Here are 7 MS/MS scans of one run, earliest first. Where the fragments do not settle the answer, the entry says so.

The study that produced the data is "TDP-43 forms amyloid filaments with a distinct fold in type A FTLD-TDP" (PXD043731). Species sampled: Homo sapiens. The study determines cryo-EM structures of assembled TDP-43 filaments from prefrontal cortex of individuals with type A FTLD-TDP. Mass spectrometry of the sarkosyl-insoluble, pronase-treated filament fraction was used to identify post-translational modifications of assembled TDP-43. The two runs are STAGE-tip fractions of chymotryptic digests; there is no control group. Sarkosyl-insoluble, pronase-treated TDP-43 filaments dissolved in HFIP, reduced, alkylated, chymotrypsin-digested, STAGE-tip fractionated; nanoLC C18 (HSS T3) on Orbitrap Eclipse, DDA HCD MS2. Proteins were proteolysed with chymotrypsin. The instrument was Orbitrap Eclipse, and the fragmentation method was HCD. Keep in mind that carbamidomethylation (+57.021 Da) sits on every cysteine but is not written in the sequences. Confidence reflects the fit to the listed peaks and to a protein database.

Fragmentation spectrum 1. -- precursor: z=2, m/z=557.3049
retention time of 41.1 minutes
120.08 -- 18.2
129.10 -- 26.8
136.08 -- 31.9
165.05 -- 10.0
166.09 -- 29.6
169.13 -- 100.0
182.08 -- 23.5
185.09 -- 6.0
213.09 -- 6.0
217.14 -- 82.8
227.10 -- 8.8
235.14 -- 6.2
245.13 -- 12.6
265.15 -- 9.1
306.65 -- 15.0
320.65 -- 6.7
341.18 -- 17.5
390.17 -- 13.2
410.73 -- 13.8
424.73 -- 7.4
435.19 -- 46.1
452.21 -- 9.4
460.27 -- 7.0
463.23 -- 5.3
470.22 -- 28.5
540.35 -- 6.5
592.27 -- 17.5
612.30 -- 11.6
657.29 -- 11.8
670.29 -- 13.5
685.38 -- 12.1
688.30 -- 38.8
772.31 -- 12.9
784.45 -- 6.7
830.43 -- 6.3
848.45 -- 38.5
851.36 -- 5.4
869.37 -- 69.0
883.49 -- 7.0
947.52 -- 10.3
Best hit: KKTTPEYVF picked at isotope +1, 75%
Matched peaks: {"y1": 166.09, "y2": 265.15, "b6": 685.38, "b7": 848.45, "b7²⁺": 424.73, "b8": 947.52, "b7-H2O": 830.43, "internal PEY": 390.17, "imm. F": 120.08, "imm. Y": 136.08}

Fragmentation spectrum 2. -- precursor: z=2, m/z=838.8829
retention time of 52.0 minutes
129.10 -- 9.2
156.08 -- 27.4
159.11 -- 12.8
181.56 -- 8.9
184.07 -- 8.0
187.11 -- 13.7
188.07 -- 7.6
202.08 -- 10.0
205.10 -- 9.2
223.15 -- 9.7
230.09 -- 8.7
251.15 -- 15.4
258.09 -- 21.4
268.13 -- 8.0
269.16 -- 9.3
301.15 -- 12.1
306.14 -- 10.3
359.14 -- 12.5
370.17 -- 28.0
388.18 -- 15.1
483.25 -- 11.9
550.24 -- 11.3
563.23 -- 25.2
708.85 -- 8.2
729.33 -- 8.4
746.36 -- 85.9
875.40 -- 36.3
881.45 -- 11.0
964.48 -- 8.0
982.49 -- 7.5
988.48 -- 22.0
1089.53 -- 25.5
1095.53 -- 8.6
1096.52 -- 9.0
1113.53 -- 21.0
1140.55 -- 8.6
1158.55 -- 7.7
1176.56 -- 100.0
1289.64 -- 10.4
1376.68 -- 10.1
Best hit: TTNKEHAVTMPCTW picked at isotope +1, 90%
Matched peaks: {"y1": 205.10, "y2": 306.14, "y4": 563.23, "b8": 881.45, "b9": 982.49, "b10": 1113.53, "b9-H2O": 964.48, "b10-H2O": 1095.53, "b10-H2O iso1": 1096.52}

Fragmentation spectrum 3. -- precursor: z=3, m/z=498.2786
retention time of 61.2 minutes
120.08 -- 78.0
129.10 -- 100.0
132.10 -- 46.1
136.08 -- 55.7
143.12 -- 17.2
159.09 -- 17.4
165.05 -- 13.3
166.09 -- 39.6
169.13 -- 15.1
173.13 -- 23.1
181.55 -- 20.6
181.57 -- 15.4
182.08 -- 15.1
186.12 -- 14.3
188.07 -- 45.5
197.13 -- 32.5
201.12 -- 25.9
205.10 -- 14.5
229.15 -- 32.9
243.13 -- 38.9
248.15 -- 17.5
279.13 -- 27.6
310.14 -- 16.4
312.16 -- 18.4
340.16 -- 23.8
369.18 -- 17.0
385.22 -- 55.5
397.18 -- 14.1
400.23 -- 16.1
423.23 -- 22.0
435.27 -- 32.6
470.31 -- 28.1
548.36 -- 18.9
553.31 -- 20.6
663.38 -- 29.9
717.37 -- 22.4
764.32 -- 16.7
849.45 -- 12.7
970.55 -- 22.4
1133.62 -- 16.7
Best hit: KKLGSEGEDLIRF picked at isotope +1, 99%
Matched peaks: {"y1": 166.09, "y3": 435.27, "y4": 548.36, "y5": 663.38, "y7": 849.45, "b2²⁺": 129.10, "imm. F": 120.08}

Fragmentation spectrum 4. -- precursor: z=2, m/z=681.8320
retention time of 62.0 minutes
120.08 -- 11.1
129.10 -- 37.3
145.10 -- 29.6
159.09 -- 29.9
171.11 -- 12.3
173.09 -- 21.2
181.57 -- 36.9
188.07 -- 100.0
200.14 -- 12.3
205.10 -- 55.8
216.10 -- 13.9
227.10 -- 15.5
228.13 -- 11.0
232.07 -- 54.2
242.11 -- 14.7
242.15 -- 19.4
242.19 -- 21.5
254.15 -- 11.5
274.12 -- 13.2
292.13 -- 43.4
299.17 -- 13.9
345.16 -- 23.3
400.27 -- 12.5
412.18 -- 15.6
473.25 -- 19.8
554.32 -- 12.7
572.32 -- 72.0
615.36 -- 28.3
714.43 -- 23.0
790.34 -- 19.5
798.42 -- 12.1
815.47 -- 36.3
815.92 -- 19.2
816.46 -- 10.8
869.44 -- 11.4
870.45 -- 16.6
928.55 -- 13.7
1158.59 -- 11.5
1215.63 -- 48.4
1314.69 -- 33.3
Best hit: ACLKVPEANSSW picked at isotope +1, 99%
Matched peaks: {"y1": 205.10, "y2": 292.13, "y7": 790.34, "b2": 232.07, "b3": 345.16, "b4": 473.25, "b5": 572.32, "b7": 798.42, "y2-H2O": 274.12, "b5-H2O": 554.32, "internal PEAN": 412.18, "imm. W": 159.09}

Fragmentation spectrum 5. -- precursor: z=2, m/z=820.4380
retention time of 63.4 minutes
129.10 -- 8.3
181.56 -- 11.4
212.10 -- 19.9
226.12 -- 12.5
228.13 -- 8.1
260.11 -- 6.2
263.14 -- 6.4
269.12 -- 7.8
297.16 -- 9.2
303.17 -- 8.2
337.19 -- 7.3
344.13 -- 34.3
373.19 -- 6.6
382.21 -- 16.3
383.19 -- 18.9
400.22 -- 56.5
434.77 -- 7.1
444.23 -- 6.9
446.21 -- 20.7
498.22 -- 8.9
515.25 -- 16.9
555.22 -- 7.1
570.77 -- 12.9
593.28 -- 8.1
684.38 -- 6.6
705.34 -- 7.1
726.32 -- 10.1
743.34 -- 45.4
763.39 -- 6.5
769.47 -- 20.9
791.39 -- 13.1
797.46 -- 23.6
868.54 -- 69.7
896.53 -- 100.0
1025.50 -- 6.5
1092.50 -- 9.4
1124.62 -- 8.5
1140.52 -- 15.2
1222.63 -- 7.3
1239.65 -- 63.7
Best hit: VRDAKNLVPMDPNGL picked at isotope +1, 90%
Matched peaks: {"y3": 303.17, "y4": 400.22, "y5": 515.25, "y7": 743.34, "b6": 684.38, "b7": 797.46, "b8": 896.53, "b10": 1124.62, "b11": 1239.65, "y4-H2O": 382.21, "y4-NH3": 383.19, "y5-NH3": 498.22, "y7-NH3": 726.32, "b11-NH3": 1222.63, "a7": 769.47, "a8": 868.54, "internal PN": 212.10, "internal NL": 228.13, "internal PNG": 269.12, "internal PMD": 344.13, "internal PMDPN": 555.22}

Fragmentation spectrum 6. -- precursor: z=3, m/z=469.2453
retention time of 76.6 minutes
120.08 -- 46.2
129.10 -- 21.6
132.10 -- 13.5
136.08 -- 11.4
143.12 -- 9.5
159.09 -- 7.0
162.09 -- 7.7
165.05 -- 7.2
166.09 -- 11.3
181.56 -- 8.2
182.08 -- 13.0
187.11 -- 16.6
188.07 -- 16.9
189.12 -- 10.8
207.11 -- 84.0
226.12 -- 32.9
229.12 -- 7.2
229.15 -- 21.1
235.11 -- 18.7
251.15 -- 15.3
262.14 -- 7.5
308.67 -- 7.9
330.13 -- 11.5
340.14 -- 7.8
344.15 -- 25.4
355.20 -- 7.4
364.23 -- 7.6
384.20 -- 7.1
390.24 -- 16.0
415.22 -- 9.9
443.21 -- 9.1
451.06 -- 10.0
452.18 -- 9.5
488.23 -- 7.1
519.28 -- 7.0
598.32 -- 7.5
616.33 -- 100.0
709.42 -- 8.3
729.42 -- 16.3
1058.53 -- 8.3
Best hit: SFLDDVIPEKDK, 99%
Peptide ends: one end was not made by the enzyme
Matched peaks: {"y2": 262.14, "y3": 390.24, "y4": 519.28, "y5": 616.33, "y5²⁺": 308.67, "y6": 729.42, "y9": 1058.53, "b2": 235.11, "y1-H2O": 129.10, "y3-NH3²⁺": 187.11, "y5-H2O": 598.32, "a2": 207.11, "internal LD": 229.12, "internal DDV": 330.13, "internal LDD": 344.15, "internal PEK": 355.20, "internal LDDV": 443.21, "imm. F": 120.08}

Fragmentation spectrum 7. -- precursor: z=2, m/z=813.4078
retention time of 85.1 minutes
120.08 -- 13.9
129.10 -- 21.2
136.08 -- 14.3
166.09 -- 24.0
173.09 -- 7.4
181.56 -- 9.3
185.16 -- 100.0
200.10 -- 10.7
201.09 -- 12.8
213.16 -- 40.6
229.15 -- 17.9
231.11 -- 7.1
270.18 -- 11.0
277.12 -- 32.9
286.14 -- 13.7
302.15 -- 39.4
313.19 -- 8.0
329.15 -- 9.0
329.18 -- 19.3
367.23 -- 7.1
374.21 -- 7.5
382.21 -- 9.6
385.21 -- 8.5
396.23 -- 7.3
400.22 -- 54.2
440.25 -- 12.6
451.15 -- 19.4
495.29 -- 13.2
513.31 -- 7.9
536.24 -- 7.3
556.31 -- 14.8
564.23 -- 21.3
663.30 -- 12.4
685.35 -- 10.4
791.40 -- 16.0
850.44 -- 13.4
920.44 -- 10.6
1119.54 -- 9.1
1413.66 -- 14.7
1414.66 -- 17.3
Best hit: VLGDYDIKVEQAEF, 90%
Peptide ends: one end was not made by the enzyme
Matched peaks: {"y1": 166.09, "y7": 850.44, "y12": 1413.66, "b2": 213.16, "b3": 270.18, "b4": 385.21, "b6": 663.30, "y2-H2O": 277.12, "a2": 185.16, "internal AE-CO": 173.09, "internal QA": 200.10, "internal AE": 201.09, "internal LGD": 286.14, "internal EQA": 329.15, "internal GDYD": 451.15, "imm. F": 120.08, "imm. Y": 136.08, "y12 iso1": 1414.66}